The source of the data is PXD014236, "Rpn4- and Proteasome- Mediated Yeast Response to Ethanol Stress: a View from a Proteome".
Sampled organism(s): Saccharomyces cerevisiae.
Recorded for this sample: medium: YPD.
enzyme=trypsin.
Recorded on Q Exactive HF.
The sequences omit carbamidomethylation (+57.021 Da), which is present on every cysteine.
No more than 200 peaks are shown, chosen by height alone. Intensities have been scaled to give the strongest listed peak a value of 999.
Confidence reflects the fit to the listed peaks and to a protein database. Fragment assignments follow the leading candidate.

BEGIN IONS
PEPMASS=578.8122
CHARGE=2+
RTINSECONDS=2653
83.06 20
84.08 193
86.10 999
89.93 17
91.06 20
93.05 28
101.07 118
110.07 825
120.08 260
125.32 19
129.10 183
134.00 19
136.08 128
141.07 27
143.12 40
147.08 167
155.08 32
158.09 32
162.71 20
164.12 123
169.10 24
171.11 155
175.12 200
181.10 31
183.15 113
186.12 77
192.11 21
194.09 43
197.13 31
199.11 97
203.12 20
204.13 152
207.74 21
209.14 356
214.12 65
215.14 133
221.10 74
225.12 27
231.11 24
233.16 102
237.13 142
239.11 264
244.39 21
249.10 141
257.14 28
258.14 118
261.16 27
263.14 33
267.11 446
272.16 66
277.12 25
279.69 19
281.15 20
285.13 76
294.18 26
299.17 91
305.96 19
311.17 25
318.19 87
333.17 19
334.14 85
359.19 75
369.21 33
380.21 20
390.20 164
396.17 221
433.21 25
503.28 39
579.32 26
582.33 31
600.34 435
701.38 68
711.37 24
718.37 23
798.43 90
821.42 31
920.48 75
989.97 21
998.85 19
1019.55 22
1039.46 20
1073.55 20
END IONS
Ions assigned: 204.13 y2 +GK | 333.17 y3 +E | 390.20 y4 +G | 503.28 y5 +L | 600.34 y6 +P | 701.38 y7 +T | 798.43 y8 +P | 258.14 b3 +SGI | 359.19 b4 +T | 129.10 y1-H2O | 186.12 y2-H2O | 582.33 y6-H2O | 272.16 int(GIT) | 369.21 int(GITP) | 84.08 immonium K-NH3 | 86.10 immonium L/I
Candidates:
1. SGITPTPLGEGK, probability 0.99
Modified residues: none | Formula: C50H85N13O18 | Error: -3.2 ppm | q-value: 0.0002 | From protein: C-1-tetrahydrofolate synthase, cytoplasmic (ADE3, P07245) | Location: 379-390 | Measured neutral mass: 1155.610 Da | Specificity: one end was not made by the enzyme